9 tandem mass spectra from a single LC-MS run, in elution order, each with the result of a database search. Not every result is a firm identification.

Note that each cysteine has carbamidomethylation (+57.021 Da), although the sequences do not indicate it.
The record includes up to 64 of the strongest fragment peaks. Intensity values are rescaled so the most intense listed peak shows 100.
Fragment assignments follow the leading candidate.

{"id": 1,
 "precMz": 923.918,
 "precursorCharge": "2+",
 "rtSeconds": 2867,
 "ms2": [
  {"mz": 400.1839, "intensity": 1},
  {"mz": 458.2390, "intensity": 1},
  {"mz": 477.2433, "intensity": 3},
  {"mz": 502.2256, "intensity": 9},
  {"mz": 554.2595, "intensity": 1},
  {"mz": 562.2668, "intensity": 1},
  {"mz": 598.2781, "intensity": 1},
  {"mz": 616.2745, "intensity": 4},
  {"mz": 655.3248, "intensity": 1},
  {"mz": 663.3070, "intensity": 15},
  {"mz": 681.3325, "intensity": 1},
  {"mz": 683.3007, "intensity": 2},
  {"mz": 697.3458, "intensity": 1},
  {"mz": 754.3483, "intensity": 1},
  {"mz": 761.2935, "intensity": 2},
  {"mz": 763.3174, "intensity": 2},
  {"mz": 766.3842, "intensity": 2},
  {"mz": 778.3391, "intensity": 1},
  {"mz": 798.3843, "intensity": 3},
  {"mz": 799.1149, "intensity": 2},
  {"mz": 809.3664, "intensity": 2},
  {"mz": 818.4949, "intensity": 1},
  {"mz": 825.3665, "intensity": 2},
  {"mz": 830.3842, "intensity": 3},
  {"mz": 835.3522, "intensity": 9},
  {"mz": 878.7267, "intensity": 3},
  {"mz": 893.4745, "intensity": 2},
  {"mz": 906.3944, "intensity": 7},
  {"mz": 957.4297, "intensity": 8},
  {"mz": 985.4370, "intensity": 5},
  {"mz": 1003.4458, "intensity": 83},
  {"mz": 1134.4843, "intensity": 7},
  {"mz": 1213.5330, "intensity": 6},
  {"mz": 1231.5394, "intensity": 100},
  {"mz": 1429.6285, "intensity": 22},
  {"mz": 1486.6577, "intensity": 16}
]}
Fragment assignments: 477.2433 (y4), 663.3070 (y6 +GE), 778.3391 (y7 +D), 835.3522 (y8 +G), 906.3944 (y9 +A), 1003.4458 (y10 +P), 502.2256 (y10^2), 1134.4843 (y11 +M), 1231.5394 (y12 +P), 616.2745 (y12^2), 1429.6285 (y14 +PT), 1486.6577 (y15 +G), 985.4370 (y10-18), 1213.5330 (y12-18), 400.1839 (b5-18), 598.2781 (b7-18)
Putative peptide: TTSAGPTPMPAGDGESQSR
Est. probability: 0.99
PTMs: none
Calculated monoisotopic mass: 1845.8163 Da
Share of listed intensity explained: 88%
Backbone bonds with an ion: 10 of 18
Order not shown by the fragments: T1-A4, P6-T7, G14-E15, S16-R19

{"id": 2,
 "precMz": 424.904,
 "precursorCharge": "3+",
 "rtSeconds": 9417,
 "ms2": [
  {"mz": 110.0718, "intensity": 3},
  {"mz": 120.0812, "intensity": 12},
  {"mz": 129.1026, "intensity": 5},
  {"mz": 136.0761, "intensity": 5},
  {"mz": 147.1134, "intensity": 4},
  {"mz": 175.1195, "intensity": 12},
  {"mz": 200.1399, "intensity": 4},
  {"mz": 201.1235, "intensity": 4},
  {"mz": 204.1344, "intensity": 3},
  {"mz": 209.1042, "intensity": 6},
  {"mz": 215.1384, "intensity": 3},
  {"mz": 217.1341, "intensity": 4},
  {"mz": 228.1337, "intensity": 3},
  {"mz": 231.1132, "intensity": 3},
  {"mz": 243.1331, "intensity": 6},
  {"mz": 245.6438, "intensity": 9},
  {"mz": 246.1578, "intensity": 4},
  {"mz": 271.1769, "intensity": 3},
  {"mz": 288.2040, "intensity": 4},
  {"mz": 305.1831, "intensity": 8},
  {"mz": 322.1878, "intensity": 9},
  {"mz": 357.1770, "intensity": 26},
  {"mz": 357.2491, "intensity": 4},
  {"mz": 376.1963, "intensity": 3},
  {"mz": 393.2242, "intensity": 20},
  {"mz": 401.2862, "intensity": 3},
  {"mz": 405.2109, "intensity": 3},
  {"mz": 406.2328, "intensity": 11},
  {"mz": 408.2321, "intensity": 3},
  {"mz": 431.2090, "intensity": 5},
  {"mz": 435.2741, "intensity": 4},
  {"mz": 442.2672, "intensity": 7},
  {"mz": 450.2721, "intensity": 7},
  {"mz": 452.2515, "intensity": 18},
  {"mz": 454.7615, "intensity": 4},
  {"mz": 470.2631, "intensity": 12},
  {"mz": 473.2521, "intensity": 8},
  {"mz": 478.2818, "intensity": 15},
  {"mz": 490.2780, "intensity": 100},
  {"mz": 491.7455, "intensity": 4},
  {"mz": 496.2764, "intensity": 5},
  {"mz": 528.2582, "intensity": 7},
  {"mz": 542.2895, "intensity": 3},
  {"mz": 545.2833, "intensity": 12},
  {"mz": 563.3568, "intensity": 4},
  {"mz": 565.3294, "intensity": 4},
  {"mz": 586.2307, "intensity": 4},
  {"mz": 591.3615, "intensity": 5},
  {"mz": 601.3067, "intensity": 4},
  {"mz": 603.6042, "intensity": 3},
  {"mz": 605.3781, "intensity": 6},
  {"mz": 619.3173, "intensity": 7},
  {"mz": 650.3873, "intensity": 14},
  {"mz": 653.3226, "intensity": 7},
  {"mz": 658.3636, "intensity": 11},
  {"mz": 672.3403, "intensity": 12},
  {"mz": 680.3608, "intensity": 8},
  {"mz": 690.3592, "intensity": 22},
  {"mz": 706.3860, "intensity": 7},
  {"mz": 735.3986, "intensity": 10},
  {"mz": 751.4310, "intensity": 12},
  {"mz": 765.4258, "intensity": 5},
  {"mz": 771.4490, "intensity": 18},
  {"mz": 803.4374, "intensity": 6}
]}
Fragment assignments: 175.1195 (y1 +R), 246.1578 (y2 +A), 393.2242 (y3 +F), 490.2780 (y4 +P), 245.6438 (y4^2), 619.3173 (y5 +E), 690.3592 (y6 +A), 803.4374 (y7 +L), 243.1331 (b2 +LE), 357.1770 (b3 +N), 470.2631 (b4 +I), 376.1963 (y3-17), 473.2521 (y4-17), 601.3067 (y5-18), 672.3403 (y6-18), 452.2515 (b4-18), 565.3294 (b5-18), 765.4258 (b7-18), 215.1384 (a2), 442.2672 (a4), 200.1399 (int NI-28), 228.1337 (int NI), 120.0812 (imm F)
Putative peptide: LENILAEPFAR
Est. probability: 0.99
PTMs: none
Calculated monoisotopic mass: 1271.6874 Da
Share of listed intensity explained: 55%
Backbone bonds with an ion: 9 of 10
Order not shown by the fragments: L1-E2
Probably co-isolated: AHIVGLDIFTGK/3 at m/z 424.24, with 147.1134 (y1), 204.1344 (y2), 209.1042 (b2), 305.1831 (y3), 322.1878 (b3), 478.2818 (b5), 591.3615 (b6), 680.3608 (y6), 706.3860 (b7)

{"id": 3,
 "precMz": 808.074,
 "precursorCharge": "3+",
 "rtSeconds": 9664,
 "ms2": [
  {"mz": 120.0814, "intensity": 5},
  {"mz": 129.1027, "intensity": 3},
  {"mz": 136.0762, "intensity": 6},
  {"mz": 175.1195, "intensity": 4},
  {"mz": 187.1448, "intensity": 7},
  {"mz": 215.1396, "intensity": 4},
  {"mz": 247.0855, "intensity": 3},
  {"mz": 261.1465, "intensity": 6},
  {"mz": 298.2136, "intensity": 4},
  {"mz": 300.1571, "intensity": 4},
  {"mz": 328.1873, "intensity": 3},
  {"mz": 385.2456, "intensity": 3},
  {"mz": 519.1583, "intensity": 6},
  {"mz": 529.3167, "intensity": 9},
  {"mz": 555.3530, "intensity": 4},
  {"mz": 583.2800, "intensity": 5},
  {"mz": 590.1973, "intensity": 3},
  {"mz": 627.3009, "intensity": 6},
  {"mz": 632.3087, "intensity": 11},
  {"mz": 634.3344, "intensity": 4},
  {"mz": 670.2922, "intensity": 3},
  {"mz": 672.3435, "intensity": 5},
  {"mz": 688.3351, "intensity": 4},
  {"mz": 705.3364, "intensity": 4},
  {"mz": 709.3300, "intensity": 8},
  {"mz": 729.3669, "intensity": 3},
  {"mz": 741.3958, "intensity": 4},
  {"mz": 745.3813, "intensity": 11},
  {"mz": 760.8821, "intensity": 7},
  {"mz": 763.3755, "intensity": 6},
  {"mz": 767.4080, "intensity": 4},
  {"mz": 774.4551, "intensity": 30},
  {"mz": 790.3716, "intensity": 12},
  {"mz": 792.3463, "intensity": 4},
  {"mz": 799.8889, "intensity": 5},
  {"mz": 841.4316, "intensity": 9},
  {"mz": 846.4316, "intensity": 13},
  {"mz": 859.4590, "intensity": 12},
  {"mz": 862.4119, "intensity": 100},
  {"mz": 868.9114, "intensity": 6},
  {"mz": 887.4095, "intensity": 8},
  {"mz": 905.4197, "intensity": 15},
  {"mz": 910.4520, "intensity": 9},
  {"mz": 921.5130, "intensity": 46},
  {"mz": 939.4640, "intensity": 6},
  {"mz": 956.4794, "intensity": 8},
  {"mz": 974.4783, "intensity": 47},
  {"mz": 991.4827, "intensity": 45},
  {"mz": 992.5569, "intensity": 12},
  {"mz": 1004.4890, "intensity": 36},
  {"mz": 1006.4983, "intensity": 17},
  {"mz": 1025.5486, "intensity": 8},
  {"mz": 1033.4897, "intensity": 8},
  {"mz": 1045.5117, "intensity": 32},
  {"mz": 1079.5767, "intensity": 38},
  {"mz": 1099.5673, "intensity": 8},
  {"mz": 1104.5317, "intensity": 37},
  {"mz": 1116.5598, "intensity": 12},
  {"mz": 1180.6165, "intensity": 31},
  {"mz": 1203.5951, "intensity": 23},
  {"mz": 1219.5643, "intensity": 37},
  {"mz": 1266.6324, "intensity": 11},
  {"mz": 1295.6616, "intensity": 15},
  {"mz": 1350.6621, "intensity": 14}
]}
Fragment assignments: 529.3167 (y4), 745.3813 (y6 +SE), 846.4316 (y7 +T), 974.4783 (y8 +Q), 1045.5117 (y9 +A), 1116.5598 (y10 +A), 1203.5951 (y11 +S), 1350.6621 (y12 +F), 760.8821 (y14^2 +GL), 868.9114 (y16^2 +ES), 1004.4890 (y19^2 +GTL), 1104.5317 (y21^2 +EA), 215.1396 (b2 +TL), 129.1027 (y1-18), 956.4794 (y8-18), 187.1448 (a2), 120.0814 (imm F)
Putative peptide: TLEAGTLESGLFSAAQTSEPERK
Est. probability: 0.99
PTMs: none
Calculated monoisotopic mass: 2421.2023 Da
Share of listed intensity explained: 31%
Backbone bonds with an ion: 12 of 22
Order not shown by the fragments: T1-L2, E3-A4, G5-L7, E8-S9, G10-L11, S18-E19, P20-K23

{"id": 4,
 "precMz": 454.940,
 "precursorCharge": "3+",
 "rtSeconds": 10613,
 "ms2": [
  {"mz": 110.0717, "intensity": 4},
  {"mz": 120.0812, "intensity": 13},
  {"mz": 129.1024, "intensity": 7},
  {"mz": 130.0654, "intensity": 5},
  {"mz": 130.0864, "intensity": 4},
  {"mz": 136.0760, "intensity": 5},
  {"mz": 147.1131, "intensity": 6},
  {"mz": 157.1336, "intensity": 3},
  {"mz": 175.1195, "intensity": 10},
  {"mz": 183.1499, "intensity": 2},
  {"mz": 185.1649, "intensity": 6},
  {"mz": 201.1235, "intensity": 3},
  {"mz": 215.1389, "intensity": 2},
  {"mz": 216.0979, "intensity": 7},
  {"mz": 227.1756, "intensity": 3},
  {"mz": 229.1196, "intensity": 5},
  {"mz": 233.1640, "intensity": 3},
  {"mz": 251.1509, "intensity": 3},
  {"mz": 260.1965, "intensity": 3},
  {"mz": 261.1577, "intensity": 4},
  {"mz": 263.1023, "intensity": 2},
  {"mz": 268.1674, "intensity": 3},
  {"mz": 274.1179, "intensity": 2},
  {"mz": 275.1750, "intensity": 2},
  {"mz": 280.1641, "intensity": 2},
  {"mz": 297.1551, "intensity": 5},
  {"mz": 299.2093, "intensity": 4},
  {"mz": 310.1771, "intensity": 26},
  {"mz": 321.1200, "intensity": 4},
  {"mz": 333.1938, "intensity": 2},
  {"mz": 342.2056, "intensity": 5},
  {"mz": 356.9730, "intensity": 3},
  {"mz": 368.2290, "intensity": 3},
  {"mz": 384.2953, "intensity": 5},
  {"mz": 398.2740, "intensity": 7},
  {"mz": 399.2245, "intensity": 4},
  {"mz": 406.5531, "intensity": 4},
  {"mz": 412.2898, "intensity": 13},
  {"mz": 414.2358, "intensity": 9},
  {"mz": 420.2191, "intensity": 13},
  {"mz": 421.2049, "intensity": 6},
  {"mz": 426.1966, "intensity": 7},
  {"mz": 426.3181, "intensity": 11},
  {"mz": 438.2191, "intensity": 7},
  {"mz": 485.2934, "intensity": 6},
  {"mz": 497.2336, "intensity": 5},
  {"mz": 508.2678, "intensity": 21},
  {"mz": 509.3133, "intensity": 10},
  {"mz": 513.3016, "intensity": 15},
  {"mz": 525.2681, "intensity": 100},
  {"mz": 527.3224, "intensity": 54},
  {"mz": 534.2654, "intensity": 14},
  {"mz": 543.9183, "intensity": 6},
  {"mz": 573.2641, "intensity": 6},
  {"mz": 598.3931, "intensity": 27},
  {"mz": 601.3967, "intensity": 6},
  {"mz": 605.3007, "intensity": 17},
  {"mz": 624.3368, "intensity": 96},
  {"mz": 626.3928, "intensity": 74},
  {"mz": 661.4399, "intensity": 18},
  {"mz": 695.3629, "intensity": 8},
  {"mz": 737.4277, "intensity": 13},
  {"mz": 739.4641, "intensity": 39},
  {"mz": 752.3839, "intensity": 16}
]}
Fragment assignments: 147.1131 (y1 +K), 310.1771 (y2 +Y), 525.2681 (y4 +SQ), 624.3368 (y5 +V), 737.4277 (y6 +L), 299.2093 (b3 +KGI), 412.2898 (b4 +I), 527.3224 (b5 +D), 626.3928 (b6 +V), 739.4641 (b7 +L), 129.1024 (y1-18), 130.0864 (y1-17), 421.2049 (y3-17), 509.3133 (b5-18), 384.2953 (a4), 598.3931 (a6), 201.1235 (int ID-28), 216.0979 (int SQ), 227.1756 (int II), 229.1196 (int ID), 342.2056 (int IID), 399.2245 (int GIID), 136.0760 (imm Y)
Putative peptide: KGIIDVLVSQYK
Est. probability: 0.99
PTMs: none
Calculated monoisotopic mass: 1361.7919 Da
Share of listed intensity explained: 65%
Backbone bonds with an ion: 8 of 11
Order not shown by the fragments: K1-I3, S9-Q10

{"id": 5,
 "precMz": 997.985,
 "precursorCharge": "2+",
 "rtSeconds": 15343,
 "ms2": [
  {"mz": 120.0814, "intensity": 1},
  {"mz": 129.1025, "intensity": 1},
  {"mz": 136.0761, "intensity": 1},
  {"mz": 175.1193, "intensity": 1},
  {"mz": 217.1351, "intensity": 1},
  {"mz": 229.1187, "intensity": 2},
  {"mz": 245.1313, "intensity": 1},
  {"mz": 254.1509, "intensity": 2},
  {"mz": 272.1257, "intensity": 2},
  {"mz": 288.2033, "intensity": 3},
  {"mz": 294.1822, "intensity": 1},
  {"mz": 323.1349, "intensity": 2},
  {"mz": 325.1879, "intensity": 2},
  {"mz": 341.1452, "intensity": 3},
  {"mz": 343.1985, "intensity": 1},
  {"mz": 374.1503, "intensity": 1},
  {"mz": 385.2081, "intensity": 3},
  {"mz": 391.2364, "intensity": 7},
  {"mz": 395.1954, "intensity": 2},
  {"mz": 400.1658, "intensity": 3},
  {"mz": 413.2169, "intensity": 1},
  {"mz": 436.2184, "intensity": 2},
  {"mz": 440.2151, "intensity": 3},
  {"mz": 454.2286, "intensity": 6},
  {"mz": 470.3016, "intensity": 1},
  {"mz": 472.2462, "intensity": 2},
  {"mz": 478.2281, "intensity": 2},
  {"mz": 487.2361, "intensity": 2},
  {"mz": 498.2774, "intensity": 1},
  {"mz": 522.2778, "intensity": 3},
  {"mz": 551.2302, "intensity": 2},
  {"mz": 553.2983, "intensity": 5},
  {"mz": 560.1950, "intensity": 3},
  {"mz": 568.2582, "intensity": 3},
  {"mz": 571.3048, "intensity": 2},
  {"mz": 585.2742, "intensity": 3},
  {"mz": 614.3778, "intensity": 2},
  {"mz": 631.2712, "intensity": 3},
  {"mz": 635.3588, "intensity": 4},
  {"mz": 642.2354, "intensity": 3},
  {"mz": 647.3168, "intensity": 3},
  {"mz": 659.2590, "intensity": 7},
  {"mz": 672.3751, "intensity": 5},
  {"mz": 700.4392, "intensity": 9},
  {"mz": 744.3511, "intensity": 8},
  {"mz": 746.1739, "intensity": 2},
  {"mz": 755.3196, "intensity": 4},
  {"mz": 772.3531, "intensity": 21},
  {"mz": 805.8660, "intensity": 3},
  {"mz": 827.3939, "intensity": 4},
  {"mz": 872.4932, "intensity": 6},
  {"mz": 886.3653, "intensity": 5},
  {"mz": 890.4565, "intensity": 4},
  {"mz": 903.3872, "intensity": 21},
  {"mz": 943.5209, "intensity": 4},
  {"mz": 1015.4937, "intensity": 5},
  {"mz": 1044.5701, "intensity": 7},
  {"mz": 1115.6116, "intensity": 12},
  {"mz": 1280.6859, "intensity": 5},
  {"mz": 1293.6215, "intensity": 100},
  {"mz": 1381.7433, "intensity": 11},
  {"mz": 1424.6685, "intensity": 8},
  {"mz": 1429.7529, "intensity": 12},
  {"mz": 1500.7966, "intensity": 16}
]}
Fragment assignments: 294.1822 (y2 +FK), 391.2364 (y3 +P), 522.2778 (y4 +M), 635.3588 (y5 +L), 1293.6215 (y11), 647.3168 (y11^2), 1424.6685 (y12 +M), 229.1187 (b2 +VE), 571.3048 (b6), 129.1025 (y1-18), 440.2151 (b5-18), 553.2983 (b6-18), 343.1985 (int AGTL), 374.1503 (int NCV), 400.1658 (int PGMN), 487.2361 (int NCVL), 560.1950 (int PGMNC), 120.0814 (imm F)
Putative peptide: VEAGTLMPGMNCVLMPFK
Est. probability: 0.90
PTMs: only the fixed ones
Calculated monoisotopic mass: 1993.9498 Da
Share of listed intensity explained: 40%
Backbone bonds with an ion: 7 of 17
Order not shown by the fragments: V1-E2, A3-L6, P8-V13, F17-K18

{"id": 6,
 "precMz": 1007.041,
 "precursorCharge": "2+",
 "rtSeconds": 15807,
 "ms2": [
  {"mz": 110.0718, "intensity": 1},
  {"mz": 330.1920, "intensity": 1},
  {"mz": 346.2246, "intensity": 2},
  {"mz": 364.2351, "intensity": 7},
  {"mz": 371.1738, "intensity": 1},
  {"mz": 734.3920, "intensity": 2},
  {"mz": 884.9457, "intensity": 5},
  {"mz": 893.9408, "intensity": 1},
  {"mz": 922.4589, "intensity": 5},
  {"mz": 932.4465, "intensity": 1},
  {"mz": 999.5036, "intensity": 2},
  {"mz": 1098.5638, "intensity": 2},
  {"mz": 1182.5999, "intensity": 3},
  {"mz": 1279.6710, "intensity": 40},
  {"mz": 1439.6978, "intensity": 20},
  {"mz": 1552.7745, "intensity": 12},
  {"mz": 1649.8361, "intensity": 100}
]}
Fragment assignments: 922.4589 (y7), 1182.5999 (y9 +FI), 1279.6710 (y10 +P), 1439.6978 (y11 +C), 1552.7745 (y12 +L), 1649.8361 (y13 +P), 893.9408 (y14^2 +H), 364.2351 (b3 +LLH), 734.3920 (b6 +PLC), 884.9457 (y14-18^2), 346.2246 (b3-18), 371.1738 (int PLC), 110.0718 (imm H)
Putative peptide: LLHPLCPFITEELFQR
Est. probability: 0.90
PTMs: only the fixed ones
Calculated monoisotopic mass: 2012.0554 Da
Share of listed intensity explained: 97%
Backbone bonds with an ion: 7 of 15
Order not shown by the fragments: F8-I9, T10-R16

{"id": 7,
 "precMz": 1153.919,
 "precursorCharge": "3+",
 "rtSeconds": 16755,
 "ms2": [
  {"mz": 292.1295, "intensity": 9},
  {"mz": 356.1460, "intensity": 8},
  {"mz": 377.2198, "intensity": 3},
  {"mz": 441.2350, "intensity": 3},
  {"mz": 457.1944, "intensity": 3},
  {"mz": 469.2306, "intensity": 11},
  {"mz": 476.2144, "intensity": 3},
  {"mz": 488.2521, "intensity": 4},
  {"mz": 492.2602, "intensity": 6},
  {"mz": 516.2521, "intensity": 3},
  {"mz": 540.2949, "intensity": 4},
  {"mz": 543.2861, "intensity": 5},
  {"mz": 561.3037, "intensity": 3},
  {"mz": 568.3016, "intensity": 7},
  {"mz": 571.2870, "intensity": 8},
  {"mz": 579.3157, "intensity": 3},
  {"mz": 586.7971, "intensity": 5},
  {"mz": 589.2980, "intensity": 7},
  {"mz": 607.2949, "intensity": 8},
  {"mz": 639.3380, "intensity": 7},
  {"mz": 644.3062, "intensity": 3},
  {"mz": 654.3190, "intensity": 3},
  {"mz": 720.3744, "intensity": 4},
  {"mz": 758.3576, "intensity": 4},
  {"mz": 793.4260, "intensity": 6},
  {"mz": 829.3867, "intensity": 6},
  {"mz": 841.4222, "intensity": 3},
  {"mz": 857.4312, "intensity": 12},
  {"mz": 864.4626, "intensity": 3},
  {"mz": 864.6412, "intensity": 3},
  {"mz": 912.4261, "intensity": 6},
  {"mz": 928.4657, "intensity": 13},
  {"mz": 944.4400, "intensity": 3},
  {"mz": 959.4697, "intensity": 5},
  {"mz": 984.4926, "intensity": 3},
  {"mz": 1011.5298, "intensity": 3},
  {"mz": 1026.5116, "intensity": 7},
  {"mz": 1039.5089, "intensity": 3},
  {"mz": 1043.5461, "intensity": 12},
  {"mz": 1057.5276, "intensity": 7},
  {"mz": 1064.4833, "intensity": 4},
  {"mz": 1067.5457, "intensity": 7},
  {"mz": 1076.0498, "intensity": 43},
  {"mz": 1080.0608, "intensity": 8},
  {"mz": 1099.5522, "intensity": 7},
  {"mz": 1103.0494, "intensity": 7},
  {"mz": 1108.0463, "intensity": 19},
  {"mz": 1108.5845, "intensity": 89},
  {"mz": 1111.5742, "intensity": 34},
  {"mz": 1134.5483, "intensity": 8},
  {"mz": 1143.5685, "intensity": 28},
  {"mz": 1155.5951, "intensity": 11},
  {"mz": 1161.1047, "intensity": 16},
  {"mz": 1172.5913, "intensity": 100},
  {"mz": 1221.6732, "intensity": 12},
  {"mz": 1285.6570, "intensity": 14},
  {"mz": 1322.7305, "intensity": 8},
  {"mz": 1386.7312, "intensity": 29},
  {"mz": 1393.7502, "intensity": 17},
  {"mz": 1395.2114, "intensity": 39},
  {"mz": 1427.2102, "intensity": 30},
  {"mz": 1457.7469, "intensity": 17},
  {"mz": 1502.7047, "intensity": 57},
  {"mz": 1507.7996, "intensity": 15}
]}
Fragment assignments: 492.2602 (y4), 607.2949 (y5 +D), 720.3744 (y6 +I), 857.4312 (y7 +H), 928.4657 (y8 +A), 1172.5913 (y10 +PF), 586.7971 (y10^2), 1285.6570 (y11 +L), 1386.7312 (y12 +T), 1457.7469 (y13 +A), 959.4697 (y17^2), 1108.0463 (y20^2 +PSL), 1143.5685 (y21^2 +A), 292.1295 (b3 +AYG), 1427.2102 (b27^2), 543.2861 (y5-64), 1108.5845 (y10-64), 1221.6732 (y11-64), 1322.7305 (y12-64), 1393.7502 (y13-64), 1507.7996 (y14-64), 841.4222 (y15-18^2), 1076.0498 (y20-64^2), 1099.5522 (y20-17^2), 1111.5742 (y21-64^2), 1134.5483 (y21-18^2), 488.2521 (b5-18), 589.2980 (b6-18), 944.4400 (b9-18), 1057.5276 (b10-18), 356.1460 (int PEE), 457.1944 (int TPEE), 469.2306 (int PEEI), 516.2521 (int PSLM(ox)A), 568.3016 (int PEEIV), 639.3380 (int PEEIVA), 644.3062 (int PSLM(ox)AQ)
Putative peptide: AYGLTTPEEIVAPSLM(ox)AQNATLPFAHIDM(ox)LGR
Est. probability: 0.90
PTMs: oxidation on M16 and oxidation on M29
Calculated monoisotopic mass: 3458.7214 Da
Share of listed intensity explained: 72%
Backbone bonds with an ion: 13 of 31
Order not shown by the fragments: A1-G3, L4-V11, P13-L15, M16-N19, P23-F24, M29-R32

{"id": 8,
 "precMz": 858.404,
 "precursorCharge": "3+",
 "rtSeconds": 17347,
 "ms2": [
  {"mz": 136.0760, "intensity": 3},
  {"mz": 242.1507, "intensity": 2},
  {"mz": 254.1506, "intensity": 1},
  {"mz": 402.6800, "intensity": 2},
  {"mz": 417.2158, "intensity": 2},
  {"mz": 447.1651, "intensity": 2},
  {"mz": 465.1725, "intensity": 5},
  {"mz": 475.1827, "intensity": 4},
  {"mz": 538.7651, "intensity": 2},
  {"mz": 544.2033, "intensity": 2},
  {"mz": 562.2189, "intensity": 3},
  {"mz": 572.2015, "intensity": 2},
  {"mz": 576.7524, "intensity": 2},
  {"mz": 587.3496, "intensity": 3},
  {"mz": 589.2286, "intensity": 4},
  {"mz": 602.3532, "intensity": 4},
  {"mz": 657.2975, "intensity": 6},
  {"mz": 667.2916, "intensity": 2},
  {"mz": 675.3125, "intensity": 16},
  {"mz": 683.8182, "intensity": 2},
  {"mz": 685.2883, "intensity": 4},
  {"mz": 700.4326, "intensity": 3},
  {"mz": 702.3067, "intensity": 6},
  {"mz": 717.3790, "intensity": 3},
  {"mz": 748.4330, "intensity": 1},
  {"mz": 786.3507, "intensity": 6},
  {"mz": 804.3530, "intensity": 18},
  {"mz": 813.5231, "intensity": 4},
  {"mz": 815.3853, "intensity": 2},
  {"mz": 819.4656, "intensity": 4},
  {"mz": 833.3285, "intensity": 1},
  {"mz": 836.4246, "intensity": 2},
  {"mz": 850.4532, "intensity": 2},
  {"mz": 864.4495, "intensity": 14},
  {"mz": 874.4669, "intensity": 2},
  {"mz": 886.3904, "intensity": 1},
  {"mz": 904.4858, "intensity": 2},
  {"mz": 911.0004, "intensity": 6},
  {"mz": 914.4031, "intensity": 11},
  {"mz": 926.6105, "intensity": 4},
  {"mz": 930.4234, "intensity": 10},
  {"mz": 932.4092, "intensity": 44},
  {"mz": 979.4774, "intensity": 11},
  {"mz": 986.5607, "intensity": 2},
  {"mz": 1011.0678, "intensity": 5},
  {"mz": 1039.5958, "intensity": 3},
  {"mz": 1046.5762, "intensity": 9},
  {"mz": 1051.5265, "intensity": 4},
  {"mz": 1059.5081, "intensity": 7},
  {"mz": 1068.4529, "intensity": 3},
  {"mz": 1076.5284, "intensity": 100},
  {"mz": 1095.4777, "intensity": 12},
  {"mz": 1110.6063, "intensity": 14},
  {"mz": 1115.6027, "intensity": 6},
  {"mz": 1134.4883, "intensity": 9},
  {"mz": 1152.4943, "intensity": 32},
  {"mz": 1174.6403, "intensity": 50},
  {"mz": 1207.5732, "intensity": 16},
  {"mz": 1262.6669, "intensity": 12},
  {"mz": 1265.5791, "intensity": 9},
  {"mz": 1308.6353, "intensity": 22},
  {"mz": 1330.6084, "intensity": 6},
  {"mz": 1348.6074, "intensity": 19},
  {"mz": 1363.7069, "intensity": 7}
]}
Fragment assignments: 602.3532 (y5), 717.3790 (y6 +D), 864.4495 (y7 +F), 979.4774 (y8 +D), 1076.5284 (y9 +P), 538.7651 (y9^2), 1207.5732 (y10 +M), 1308.6353 (y11 +T), 465.1725 (b4), 562.2189 (b5 +P), 675.3125 (b6 +L), 804.3530 (b7 +E), 402.6800 (b7^2), 932.4092 (b8 +Q), 1095.4777 (b9 +Y), 1152.4943 (b10 +G), 576.7524 (b10^2), 1265.5791 (b11 +L), 683.8182 (b12^2 +T), 1059.5081 (y9-17), 447.1651 (b4-18), 657.2975 (b6-18), 786.3507 (b7-18), 914.4031 (b8-18), 1134.4883 (b10-18), 1348.6074 (b12-18), 475.1827 (int PDFD), 589.2286 (int PDFDN), 667.2916 (int PDDPLE), 702.3067 (int PDFDNL), 136.0760 (imm Y)
Putative peptide: HPDDPLEQYGLTMPDFDNLLDK
Est. probability: 0.99
PTMs: none
Calculated monoisotopic mass: 2572.1792 Da
Share of listed intensity explained: 68%
Backbone bonds with an ion: 14 of 21
Order not shown by the fragments: H1-D4, N18-K22

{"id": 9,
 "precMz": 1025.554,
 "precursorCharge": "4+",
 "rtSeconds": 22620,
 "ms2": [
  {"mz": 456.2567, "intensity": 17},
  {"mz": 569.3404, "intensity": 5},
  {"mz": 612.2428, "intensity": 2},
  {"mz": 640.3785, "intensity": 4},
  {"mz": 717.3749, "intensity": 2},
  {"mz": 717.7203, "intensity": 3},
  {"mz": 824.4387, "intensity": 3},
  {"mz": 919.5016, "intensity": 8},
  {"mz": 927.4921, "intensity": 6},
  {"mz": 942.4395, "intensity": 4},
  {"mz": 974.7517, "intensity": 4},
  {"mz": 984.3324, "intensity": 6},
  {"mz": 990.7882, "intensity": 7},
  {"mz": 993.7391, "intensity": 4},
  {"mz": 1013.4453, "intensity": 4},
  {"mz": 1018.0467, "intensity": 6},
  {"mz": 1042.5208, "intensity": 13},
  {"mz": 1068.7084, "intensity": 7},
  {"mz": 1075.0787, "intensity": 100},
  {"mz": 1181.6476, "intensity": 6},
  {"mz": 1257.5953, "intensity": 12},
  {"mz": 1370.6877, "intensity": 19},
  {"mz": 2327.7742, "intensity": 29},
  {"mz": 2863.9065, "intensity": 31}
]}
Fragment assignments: 456.2567 (y4), 569.3404 (y5 +L), 640.3785 (y6 +A), 927.4921 (y9 +ASE), 1042.5208 (y10 +D), 1257.5953 (y12 +SQ), 1370.6877 (y13 +L), 1018.0467 (b19^2), 1075.0787 (b20^2 +N)
Putative peptide: VGTDFFLPHASTLIHATLLNPLLVSALSQDASEALPSPR
Est. probability: 0.60

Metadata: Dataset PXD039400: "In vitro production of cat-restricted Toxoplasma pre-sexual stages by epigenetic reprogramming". Species listed for the study: Homo sapiens and Toxoplasma gondii RH. Experimental condition: strain: RH AP2XII-1 mAID / AP2XI-2 mAID; material: infected human foreskin fibroblast cells; genotype: AP2XII-1 and AP2XI-2 conditional double knockdown (auxin-inducible degron); treatment: indole-3-acetic acid (AP2 depletion); time: 48 h; medium: DMEM with 10% fetal bovine serum. Protease for the digest: trypsin. The measurements were made on Q Exactive HF.